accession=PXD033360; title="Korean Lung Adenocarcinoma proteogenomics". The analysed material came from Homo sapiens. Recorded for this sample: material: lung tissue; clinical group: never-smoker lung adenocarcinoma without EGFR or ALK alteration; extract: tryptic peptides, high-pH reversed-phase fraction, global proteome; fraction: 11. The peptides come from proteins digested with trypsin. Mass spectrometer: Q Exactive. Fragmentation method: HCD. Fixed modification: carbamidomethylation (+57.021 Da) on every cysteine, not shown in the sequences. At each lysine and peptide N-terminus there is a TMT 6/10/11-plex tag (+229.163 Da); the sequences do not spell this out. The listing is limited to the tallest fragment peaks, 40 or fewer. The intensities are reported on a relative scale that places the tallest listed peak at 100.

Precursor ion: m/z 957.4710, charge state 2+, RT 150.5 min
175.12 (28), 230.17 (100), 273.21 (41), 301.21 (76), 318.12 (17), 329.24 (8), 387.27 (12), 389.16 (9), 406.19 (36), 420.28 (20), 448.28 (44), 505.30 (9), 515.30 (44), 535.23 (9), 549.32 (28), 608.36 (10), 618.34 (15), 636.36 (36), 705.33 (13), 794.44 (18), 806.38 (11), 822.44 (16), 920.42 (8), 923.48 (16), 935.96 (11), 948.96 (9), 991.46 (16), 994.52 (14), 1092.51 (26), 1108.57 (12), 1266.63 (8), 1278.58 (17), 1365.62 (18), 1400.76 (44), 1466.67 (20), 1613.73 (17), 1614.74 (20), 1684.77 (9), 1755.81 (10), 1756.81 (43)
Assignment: AFTSWTANTGIEACR [0.99]
Modifications: only the fixed ones
Molecular formula: C80[13C]4H129N22[15N]O26S
Calculated monoisotopic mass: 1912.9304 Da
Intensity explained: 79%
Backbone bonds with an ion: 13 of 14
Protein: Peroxisomal acyl-coenzyme A oxidase 1 (ACOX1, Q15067)
Location: 379-393
Species: Homo sapiens
Precursor neutral mass: 1912.927 Da
Residues whose order the peaks leave open: A13-C14
Ions assigned:
175.12	y1
230.17	whole tag
273.21	a1
301.21	b1
318.12	y2-17
389.16	y3-17
406.19	y3
420.28	a2
448.28	b2
535.23	y4
549.32	b3
608.36	a4
618.34	b4-18
636.36	b4
705.33	y6
794.44	a5
806.38	y7
822.44	b5
920.42	y8
923.48	b6
948.96	parent-17^2
991.46	y9
994.52	b7
1092.51	y10
1108.57	b8
1266.63	b10
1278.58	y11
1365.62	y12
1466.67	y13
1613.73	y14
1614.74	y14 isotope